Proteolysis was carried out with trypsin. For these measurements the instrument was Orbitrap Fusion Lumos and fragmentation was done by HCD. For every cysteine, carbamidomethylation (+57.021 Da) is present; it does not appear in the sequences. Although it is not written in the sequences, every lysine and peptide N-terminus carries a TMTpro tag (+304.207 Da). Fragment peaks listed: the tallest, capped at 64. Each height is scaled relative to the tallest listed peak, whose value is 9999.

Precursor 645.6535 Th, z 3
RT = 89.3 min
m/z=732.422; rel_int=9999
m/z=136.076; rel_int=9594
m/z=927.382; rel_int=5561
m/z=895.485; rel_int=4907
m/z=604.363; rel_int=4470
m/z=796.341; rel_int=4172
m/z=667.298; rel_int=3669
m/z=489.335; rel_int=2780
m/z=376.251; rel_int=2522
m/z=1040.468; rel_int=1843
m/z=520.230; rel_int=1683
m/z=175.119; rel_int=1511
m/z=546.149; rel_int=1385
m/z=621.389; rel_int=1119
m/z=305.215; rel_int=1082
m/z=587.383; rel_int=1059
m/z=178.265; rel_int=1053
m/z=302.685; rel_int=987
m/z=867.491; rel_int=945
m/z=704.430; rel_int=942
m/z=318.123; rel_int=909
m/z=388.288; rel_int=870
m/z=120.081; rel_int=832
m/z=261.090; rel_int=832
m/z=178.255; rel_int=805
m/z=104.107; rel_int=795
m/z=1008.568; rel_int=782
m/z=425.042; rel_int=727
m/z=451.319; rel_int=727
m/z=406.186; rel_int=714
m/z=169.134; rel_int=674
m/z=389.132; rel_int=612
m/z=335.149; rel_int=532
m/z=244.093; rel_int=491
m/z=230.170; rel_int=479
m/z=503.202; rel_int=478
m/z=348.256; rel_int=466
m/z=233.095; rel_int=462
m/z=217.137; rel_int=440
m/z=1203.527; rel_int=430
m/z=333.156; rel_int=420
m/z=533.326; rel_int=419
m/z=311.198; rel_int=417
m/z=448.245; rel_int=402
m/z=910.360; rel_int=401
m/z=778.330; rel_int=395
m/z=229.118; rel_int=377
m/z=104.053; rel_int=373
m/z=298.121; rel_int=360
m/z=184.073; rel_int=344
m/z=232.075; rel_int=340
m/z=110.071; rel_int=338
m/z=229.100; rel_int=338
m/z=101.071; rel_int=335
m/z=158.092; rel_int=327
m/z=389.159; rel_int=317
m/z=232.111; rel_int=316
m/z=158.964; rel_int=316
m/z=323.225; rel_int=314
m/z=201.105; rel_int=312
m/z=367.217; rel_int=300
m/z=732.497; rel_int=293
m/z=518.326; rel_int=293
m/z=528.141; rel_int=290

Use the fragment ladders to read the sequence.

The neutral mass calculated from the precursor m/z 645.6535 and charge 3+ is 1933.939 Da.

y ladder (C-terminus first), start = water + proton (19.018):
y1 175.119: +156.101 = R
y2 335.149: +160.030 = C(+57.02)
y3 406.186: +71.037 = A
y4 520.230: +114.044 = N
y5 667.298: +147.068 = F
y6 796.341: +129.043 = E
y7 927.382: +131.041 = M
y8 1040.468: +113.086 = L/I
y9 1203.527: +163.059 = Y
Last y ion to MH+: 731.42 = a gap, left open

b-ion series, N-terminus onward, starting at 1.007 (a proton):
b1 376.251: +375.244 = A with the terminal +304.21
b2 489.335: +113.084 = L/I
b3 604.363: +115.028 = D
b4 732.422: +128.059 = Q
b5 895.485: +163.063 = Y
b6 1008.568: +113.083 = L/I

The peptide matched here is ALDQYLMEFNACR; its mass is calculated as 1933.935 Da. The masses do not tell L from I, so that choice is not read from the ladders.

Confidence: 0.99
What each peak is:
- imm Q, 101.07
- imm M, 104.05
- imm F, 120.08
- imm Y, 136.08
- y1-NH3, 158.09
- y1, 175.12
- LD internal, 229.12
- AC internal, 232.08
- ME-CO internal, 233.10
- DQ internal, 244.09
- ME internal, 261.09
- intact tag, 305.22
- y2-NH3, 318.12
- FNA internal, 333.16
- y2, 335.15
- a1, 348.26
- b1, 376.25
- y3-NH3, 389.16
- y3, 406.19
- b2, 489.34
- y4-NH3, 503.20
- y4, 520.23
- b3, 604.36
- y5, 667.30
- a4, 704.43
- b4, 732.42
- y6-H2O, 778.33
- y6, 796.34
- a5, 867.49
- b5, 895.49
- y7-NH3, 910.36
- y7, 927.38
- b6, 1008.57
- y8, 1040.47
- y9, 1203.53